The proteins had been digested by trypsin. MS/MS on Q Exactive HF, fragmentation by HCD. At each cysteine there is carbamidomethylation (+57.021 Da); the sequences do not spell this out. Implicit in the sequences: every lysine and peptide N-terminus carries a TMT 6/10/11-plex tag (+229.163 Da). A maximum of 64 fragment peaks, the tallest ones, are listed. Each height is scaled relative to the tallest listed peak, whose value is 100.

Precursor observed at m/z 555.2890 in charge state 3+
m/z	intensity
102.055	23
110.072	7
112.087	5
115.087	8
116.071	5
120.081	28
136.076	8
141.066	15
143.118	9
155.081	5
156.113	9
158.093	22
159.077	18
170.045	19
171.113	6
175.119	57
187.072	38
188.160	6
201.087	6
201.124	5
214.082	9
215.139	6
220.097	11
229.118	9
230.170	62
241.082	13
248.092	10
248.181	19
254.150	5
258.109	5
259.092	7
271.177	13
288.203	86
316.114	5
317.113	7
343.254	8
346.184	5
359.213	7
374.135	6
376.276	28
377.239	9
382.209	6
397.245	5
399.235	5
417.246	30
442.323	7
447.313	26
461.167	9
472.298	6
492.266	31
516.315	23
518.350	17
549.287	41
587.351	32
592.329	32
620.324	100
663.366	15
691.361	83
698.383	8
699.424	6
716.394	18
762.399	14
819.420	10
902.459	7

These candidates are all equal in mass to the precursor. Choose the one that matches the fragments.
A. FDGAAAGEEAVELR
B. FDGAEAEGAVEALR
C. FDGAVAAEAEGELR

FDGAAAGEEAVELR (A).

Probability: 0.99
Fragment ions: 102.055 (E immonium) | 112.087 (R-NH3 immonium) | 120.081 (F immonium) | 143.118 (int. AV-CO) | 158.093 (y1-NH3) | 159.077 (int. GE-CO) | 171.113 (int. AV) | 175.119 (y1) | 187.072 (int. GE) | 201.087 (int. EA) | 201.124 (int. VE-CO) | 229.118 (int. VE) | 230.170 (whole tag) | 241.082 (int. EE-H2O) | 258.109 (int. AGE) | 259.092 (int. EE) | 271.177 (y2-NH3) | 288.203 (y2) | 316.114 (int. GEE) | 377.239 (b1) | 399.235 (y3-H2O) | 417.246 (y3) | 492.266 (b2) | 516.315 (y4) | 549.287 (b3) | 587.351 (y5) | 592.329 (a4) | 620.324 (b4) | 663.366 (a5) | 691.361 (b5) | 698.383 (y6-H2O) | 716.394 (y6) | 762.399 (b6) | 819.420 (b7) | 902.459 (y8)